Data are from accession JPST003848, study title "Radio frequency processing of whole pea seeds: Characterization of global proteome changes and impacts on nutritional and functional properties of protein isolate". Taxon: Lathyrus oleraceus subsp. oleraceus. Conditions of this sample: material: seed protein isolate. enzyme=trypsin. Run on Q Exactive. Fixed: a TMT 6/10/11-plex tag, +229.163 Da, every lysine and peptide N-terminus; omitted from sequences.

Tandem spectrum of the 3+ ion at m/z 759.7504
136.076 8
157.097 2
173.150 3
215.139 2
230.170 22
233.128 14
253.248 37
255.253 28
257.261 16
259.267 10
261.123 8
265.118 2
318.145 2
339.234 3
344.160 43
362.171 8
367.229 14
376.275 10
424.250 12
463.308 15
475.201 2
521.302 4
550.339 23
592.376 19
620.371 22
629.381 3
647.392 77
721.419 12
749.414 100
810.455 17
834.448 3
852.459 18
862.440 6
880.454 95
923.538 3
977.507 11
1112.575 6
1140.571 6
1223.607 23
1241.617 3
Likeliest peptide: HGPVEMPYTLLYPSSK
ID confidence: 99%
Not ruled out: none
Chemical formula: C100[13C]8H167N21[15N]2O28S | Matched intensity: 86% | Bond coverage: 15 of 15 | Precursor neutral mass: 2276.229 Da | Residues whose order the peaks leave open: none
Marked peaks: 136.076 [Imm-Y], 215.139 [int. TL], 230.170 [tag ion], 233.128 [int. PY-CO], 261.123 [int. PY], 265.118 [int. YT], 339.234 [a1], 344.160 [int. PYT-H2O], 362.171 [int. PYT], 367.229 [b1], 376.275 [y1], 424.250 [b2], 463.308 [y2], 521.302 [b3], 550.339 [y3], 592.376 [a4], 620.371 [b4], 629.381 [y4-H2O], 647.392 [y4], 721.419 [a5], 749.414 [b5], 810.455 [y5], 852.459 [a6], 862.440 [b6-H2O], 880.454 [b6], 923.538 [y6], 977.507 [b7], 1112.575 [a8], 1140.571 [b8], 1223.607 [b9-H2O], 1241.617 [b9]